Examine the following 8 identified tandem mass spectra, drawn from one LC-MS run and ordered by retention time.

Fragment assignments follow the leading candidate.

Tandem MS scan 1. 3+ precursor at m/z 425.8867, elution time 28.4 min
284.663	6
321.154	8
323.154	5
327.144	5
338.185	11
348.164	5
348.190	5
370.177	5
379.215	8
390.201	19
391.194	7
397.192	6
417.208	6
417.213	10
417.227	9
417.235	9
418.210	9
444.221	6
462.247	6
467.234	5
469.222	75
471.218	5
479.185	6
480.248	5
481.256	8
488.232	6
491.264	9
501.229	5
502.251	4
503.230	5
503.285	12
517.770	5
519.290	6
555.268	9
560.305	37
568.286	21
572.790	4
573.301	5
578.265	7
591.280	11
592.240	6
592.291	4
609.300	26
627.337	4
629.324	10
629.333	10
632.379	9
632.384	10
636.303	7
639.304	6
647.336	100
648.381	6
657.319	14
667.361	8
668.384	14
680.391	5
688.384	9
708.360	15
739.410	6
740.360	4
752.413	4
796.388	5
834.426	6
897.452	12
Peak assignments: y2-NH3 = 321.154 | y2 = 338.185 | b3 = 379.215 | b4-H2O = 462.247 | y3 = 469.222 | b4 = 480.248 | y4 = 568.286 | y9-H2O^2 = 572.790 | b5-H2O = 591.280 | b5 = 609.300 | y5 = 667.361 | b6 = 708.360 | y6 = 796.388 | y7 = 897.452
Possible sequences:
#1 IQHTEVVMYR	99%
Molecular formula: C56H90N16O16S
Calculated monoisotopic mass: 1274.6441 Da
Bond coverage: 6 of 9
Neutral mass: 1274.638 Da

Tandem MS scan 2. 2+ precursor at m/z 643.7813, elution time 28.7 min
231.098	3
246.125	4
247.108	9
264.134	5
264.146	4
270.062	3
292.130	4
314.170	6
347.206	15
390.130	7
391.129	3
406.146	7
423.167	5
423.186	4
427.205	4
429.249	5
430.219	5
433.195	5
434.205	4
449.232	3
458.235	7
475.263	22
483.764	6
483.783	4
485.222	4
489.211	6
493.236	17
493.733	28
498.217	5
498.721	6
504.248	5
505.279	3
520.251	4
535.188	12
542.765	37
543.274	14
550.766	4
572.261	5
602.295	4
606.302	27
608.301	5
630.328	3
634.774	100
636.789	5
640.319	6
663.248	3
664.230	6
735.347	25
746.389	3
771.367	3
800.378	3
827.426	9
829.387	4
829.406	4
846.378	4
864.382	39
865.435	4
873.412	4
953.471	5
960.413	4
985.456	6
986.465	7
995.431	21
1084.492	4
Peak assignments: a2 = 264.134 | b2 = 292.130 | y3 = 347.206 | b3-NH3 = 406.146 | b3 = 423.167 | y4-NH3 = 458.235 | y4 = 475.263 | y8-H2O^2 = 489.211 | y8^2 = 498.217 | y8^2 M+1 = 498.721 | b4-NH3 = 535.188 | y5 = 606.302 | prec-H2O^2 = 634.774 | b5-H2O = 663.248 | b5-NH3 = 664.230 | y6 = 735.347 | y7-H2O = 846.378 | y7 = 864.382 | y8 = 995.431
Possible sequences:
#1 QYMEEMQATR	99%
Molecular formula: C52H83N15O19S2
Calculated monoisotopic mass: 1285.5431 Da
Bond coverage: 6 of 9
Neutral mass: 1285.548 Da

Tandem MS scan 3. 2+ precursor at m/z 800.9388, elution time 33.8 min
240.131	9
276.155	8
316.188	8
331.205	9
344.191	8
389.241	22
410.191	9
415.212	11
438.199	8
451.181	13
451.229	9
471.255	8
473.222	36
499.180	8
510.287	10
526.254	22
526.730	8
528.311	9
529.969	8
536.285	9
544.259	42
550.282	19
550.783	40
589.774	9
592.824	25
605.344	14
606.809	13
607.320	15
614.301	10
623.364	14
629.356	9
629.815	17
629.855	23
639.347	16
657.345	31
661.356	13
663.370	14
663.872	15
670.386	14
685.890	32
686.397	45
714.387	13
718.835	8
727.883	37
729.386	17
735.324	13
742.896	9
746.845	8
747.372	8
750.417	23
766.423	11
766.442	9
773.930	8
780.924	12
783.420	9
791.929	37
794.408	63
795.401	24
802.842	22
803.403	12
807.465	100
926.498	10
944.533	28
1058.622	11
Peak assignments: y2 = 276.155 | a3 = 316.188 | y3 = 389.241 | int. EALH = 451.229 | b4 = 473.222 | b5-H2O = 526.254 | b5 = 544.259 | b10^2 = 550.282 | y11^2 = 629.356 | b6-H2O = 639.347 | b6 = 657.345 | b12^2 = 663.370 | b12^2 M+1 = 663.872 | y12^2 = 685.890 | y12^2 M+1 = 686.397 | b13^2 = 727.883 | y13^2 = 750.417 | prec-H2O^2 = 791.929 | b7 = 794.408 | y7 = 807.465 | y8 = 944.533
Possible sequences:
#1 TELEALHPAHIIEK	99%
Molecular formula: C72H117N19O22
Calculated monoisotopic mass: 1599.8621 Da
Bond coverage: 11 of 13
Neutral mass: 1599.863 Da

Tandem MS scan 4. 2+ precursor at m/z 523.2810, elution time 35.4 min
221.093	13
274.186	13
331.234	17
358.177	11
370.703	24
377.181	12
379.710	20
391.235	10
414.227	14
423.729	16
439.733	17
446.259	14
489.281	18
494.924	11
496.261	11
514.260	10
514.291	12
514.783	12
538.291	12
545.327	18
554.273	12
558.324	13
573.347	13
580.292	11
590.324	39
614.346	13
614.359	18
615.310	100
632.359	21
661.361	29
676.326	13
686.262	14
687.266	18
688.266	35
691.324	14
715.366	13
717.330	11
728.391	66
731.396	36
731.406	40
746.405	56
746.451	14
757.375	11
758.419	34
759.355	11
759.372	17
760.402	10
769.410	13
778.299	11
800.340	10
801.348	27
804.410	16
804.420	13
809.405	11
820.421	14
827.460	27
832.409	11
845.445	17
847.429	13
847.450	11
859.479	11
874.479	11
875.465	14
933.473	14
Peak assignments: y3 = 331.234 | y4 = 446.259 | y5 = 545.327 | y6-H2O = 614.346 | y6 = 632.359 | y7-H2O = 728.391 | y7 = 746.405 | y8 = 859.479
Possible sequences:
#1 DALNSVDALK	99%
Molecular formula: C44H76N12O17
Calculated monoisotopic mass: 1044.5451 Da
Bond coverage: 6 of 9
Neutral mass: 1044.547 Da

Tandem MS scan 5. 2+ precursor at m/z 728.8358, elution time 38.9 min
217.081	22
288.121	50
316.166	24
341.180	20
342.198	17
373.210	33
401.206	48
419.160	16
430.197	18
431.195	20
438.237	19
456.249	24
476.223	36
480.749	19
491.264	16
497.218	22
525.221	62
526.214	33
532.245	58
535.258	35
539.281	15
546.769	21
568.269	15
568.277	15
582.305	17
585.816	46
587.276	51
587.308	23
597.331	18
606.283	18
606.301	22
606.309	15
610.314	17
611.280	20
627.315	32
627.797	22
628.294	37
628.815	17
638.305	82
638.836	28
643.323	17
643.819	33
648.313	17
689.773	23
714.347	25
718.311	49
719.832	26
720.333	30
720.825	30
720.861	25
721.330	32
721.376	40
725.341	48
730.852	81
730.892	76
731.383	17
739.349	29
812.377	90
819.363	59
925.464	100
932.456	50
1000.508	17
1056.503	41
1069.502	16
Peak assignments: b5 = 525.221 | y9^2 = 535.258 | y5 = 587.276 | y10^2 = 628.294 | b6 = 638.305 | y6 = 718.311 | prec-H2O^2 = 719.832 | prec-NH3^2 = 720.333 | b7-H2O = 721.330 | b7 = 739.349 | y7 = 819.363 | y8 = 932.456 | y9 = 1069.502
Possible sequences:
#1 SGGWHLTMPEDAR	99%
Molecular formula: C62H93N19O20S
Calculated monoisotopic mass: 1455.6565 Da
Bond coverage: 6 of 12
Neutral mass: 1455.657 Da
Another precursor seems to contribute: TDALMLSGETAYGK [z=2] - b2 = 217.081 | b5 = 532.245 | y5 = 539.281 | y7 = 725.341 | y8 = 812.377 | y9 = 925.464 | y10 = 1056.503

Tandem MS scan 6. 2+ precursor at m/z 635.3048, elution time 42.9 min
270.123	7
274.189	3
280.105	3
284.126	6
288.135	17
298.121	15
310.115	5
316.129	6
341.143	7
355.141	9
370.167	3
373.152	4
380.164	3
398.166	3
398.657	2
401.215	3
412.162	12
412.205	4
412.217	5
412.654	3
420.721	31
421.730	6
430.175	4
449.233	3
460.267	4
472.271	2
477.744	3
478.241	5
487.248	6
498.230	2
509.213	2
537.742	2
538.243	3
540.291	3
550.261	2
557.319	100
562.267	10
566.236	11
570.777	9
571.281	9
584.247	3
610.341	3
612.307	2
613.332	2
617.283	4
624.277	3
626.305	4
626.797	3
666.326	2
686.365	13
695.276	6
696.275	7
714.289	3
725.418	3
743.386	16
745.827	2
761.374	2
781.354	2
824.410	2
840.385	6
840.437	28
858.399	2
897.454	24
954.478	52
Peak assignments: y2 = 274.189 | int. PGE = 284.126 | a2 = 288.135 | b2-H2O = 298.121 | b2 = 316.129 | int. GPGE = 341.143 | b3-H2O = 355.141 | b3 = 373.152 | b4-H2O = 412.162 | y7-NH3^2 = 412.205 | y7^2 = 420.721 | b4 = 430.175 | y8^2 = 449.233 | y3 = 460.267 | y9^2 = 477.744 | b5-H2O = 509.213 | y4-NH3 = 540.291 | y4 = 557.319 | y10-NH3^2 = 562.267 | b6-H2O = 566.236 | y10^2 = 570.777 | y10^2 M+1 = 571.281 | b6 = 584.247 | prec-H2O^2 = 626.305 | prec-NH3^2 = 626.797 | int. PGEPWV = 666.326 | y5 = 686.365 | b7-H2O = 695.276 | y6 = 743.386 | y7 = 840.437 | y8 = 897.454 | y9 = 954.478
Possible sequences:
#1 EWGGPGEPWVR	99%
Molecular formula: C59H80N16O16
Calculated monoisotopic mass: 1268.5938 Da
Bond coverage: 9 of 10
Neutral mass: 1268.595 Da

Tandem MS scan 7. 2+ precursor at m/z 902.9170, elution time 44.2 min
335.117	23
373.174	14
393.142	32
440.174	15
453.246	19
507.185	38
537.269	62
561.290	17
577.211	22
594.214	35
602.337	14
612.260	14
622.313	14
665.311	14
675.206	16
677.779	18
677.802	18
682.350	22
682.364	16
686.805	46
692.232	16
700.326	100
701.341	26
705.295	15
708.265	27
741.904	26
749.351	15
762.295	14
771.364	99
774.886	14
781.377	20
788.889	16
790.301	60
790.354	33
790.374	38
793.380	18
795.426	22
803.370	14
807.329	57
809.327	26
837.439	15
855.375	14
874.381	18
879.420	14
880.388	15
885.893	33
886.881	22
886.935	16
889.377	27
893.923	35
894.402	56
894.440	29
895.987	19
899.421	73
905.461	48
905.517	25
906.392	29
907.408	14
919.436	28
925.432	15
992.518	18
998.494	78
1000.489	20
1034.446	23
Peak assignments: y3-NH3 = 373.174 | b3 = 393.142 | b4 = 507.185 | y4 = 537.269 | b5 = 594.214 | y5 = 700.326 | b6 = 708.265 | y6 = 771.364 | b7-NH3 = 790.301 | b7 = 807.329 | b8-NH3 = 889.377 | prec-H2O^2 = 893.923 | prec-NH3^2 = 894.402 | y7 = 899.421 | b8 = 906.392 | y8 = 998.494 | b9 = 1034.446
Possible sequences:
#1 NDYNSNVVQAYFDQK	99%
Molecular formula: C79H113N21O28
Calculated monoisotopic mass: 1803.8064 Da
Bond coverage: 9 of 14
Neutral mass: 1803.819 Da

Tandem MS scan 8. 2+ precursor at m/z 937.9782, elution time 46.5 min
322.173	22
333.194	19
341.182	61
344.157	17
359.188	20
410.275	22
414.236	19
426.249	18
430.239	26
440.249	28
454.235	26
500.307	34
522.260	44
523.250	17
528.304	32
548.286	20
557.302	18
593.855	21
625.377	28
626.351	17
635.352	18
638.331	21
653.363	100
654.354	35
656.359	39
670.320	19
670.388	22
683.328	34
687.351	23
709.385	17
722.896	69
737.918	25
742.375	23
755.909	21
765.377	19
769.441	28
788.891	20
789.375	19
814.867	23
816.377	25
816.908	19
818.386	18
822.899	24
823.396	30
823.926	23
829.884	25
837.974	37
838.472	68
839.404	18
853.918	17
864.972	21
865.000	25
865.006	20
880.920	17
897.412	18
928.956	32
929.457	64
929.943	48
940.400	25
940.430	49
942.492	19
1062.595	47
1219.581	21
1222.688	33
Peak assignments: y2 = 333.194 | a5 = 500.307 | b5 = 528.304 | y4 = 548.286 | b6 = 656.359 | y13-H2O^2 = 765.377 | b7 = 769.441 | y14-H2O^2 = 822.899 | y14-NH3^2 = 823.396 | prec-H2O^2 = 928.956 | prec-NH3^2 = 929.457 | y10 = 1219.581
Possible sequences:
#1 LVDSLQLDSENINTWK	90%
Molecular formula: C82H131N21O29
Calculated monoisotopic mass: 1873.9422 Da
Bond coverage: 5 of 15
Neutral mass: 1873.942 Da

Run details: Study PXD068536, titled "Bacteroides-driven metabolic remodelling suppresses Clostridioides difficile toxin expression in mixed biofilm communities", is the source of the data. Sample species: Phocaeicola dorei CL02T00C15. Recorded for this sample: strain: CL02T00C15; medium: SAB+ broth. Digestion: trypsin. Instrument used: timsTOF Pro.